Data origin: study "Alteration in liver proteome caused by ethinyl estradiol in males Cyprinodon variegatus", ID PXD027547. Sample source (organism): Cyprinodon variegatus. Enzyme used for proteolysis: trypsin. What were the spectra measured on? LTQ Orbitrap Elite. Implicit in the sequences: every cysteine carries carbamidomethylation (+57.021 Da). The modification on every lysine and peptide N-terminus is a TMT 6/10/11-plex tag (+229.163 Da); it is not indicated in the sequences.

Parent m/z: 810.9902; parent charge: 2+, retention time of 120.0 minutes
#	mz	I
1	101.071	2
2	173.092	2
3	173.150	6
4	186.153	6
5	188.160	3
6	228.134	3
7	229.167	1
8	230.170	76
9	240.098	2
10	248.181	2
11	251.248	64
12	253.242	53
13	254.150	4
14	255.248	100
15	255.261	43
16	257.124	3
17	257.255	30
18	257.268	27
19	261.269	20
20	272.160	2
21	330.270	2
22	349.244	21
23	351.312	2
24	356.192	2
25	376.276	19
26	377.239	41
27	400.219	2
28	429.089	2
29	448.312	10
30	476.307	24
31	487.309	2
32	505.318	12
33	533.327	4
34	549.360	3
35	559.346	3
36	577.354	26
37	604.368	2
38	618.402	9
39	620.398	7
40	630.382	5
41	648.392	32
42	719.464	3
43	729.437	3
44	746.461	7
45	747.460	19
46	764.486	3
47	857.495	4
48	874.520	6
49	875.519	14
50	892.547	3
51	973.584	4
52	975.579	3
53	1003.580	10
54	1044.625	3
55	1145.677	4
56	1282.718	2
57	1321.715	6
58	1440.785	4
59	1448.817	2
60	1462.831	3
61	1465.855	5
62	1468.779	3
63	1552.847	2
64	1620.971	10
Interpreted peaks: Imm-Q (101.071), cleaved tag (230.170), int VTA-H2O (254.150), int VTA (272.160), a1+ (349.244), int VQQ (356.192), y1+ (376.276), b1+ (377.239), int TAVQ (400.219), a2+ (448.312), b2+ (476.307), y2-H2O+ (487.309), y2+ (505.318), a3+ (549.360), b3-H2O+ (559.346), b3+ (577.354), y3+ (618.402), a4+ (620.398), b4-H2O+ (630.382), b4+ (648.392), a5+ (719.464), y4+ (746.461), b5+ (747.460), y5+ (874.520), b6+ (875.519), y6+ (973.584), a7+ (975.579), b7+ (1003.580), y7+ (1044.625), y8+ (1145.677), p+ (1620.971)
Best hit: FVTAVQQIEK
P(correct): 99%
PTMs: only the fixed ones; Monoisotopic mass: 1619.9652 Da; Explained intensity: 48%; Bonds covered: 9 of 9; Protein: Glutathione S-transferase kappa (A0A3Q2C6M4); Position in protein: 101-110; Organism: Cyprinodon variegatus